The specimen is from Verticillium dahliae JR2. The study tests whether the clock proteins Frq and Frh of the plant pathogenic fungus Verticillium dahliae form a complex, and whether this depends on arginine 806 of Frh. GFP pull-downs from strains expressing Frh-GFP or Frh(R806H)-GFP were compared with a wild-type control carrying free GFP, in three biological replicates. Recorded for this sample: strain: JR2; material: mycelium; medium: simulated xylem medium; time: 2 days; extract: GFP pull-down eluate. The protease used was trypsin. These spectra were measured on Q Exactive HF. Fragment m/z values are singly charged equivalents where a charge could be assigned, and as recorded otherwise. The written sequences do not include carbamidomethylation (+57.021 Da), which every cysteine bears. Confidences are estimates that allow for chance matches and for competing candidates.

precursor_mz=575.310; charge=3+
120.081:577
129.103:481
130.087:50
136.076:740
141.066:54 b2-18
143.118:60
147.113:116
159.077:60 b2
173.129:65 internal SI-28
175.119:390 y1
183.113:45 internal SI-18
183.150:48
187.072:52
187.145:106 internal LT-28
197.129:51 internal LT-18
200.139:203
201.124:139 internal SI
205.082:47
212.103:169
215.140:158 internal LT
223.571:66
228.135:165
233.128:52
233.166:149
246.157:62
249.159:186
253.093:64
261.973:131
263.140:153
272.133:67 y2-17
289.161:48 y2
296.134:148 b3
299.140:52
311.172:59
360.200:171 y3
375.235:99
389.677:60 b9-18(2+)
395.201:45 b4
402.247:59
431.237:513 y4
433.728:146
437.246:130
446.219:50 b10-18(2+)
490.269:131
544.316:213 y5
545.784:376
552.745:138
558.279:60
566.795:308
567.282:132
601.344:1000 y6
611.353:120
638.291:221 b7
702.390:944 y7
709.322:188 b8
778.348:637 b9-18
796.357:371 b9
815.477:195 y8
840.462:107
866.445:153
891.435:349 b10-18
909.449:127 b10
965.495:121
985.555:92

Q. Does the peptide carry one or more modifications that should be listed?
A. No.

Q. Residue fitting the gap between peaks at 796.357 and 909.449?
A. The residue matching the gap of 113.092 is leucine or isoleucine (L/I), residue mass 113.084.

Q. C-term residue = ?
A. R, arginine.

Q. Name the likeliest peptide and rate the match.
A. {"ASHVDGAASILTGIAANR": 0.99}

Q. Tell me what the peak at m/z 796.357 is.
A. The peak at m/z 796.357 is b9: the first 9 residues (ASHVDGAAS), charge 1+.

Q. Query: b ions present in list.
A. b2, b3, b4, b7, b8, b9 and b10.

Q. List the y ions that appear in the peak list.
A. y1, y2, y3, y4, y5, y6, y7 and y8.